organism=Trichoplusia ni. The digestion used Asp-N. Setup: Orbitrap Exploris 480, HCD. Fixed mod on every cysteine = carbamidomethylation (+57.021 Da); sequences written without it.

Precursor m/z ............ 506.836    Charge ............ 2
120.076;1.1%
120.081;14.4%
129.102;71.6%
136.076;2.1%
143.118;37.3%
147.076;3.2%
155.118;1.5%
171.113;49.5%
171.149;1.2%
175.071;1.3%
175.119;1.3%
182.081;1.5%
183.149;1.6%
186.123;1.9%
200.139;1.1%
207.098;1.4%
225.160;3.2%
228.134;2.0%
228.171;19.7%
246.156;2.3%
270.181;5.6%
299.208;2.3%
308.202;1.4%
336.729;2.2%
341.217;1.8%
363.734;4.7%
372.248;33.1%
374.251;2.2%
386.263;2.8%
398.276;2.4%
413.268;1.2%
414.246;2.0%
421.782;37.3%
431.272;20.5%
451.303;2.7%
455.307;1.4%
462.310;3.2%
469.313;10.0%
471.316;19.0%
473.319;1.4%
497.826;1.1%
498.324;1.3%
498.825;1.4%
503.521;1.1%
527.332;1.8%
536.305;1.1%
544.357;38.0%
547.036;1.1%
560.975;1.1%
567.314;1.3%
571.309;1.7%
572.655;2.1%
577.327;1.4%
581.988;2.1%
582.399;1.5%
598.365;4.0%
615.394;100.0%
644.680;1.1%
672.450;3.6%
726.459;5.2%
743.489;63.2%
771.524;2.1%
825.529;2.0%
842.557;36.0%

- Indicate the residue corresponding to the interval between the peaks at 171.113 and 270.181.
  The residue matching the gap of 99.068 is valine (V), residue mass 99.068.

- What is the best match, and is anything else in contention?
  AVVKAIGKRA (high, 99%)

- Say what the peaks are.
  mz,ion
143.118,a2+
171.113,b2+
186.123,int(GK)
200.139,int(KA)
228.171,int(VK)
246.156,y2+
270.181,b3+
299.208,int(VKA)
308.202,y6++
363.734,y7-NH3++
372.248,y7++
374.251,y3+
398.276,b4+
413.268,y8-NH3++
414.246,y4-NH3+
421.782,y8++
431.272,y4+
451.303,b5-H2O+
455.307,int(IGKR)
462.310,b9++
469.313,b5+
471.316,y9++
497.826,prec-H2O++
498.324,prec-NH3++
498.825,prec-NH3++ iso1
527.332,y5-NH3+
544.357,y5+
582.399,b6+
598.365,y6-NH3+
615.394,y6+
726.459,y7-NH3+
743.489,y7+
825.529,y8-NH3+
842.557,y8+

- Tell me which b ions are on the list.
  b2, b3, b4, b5, b6 and b9.

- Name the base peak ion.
  m/z: 615.394 | Ion: y6+ | Description: the last 6 residues (AIGKRA), charge 1+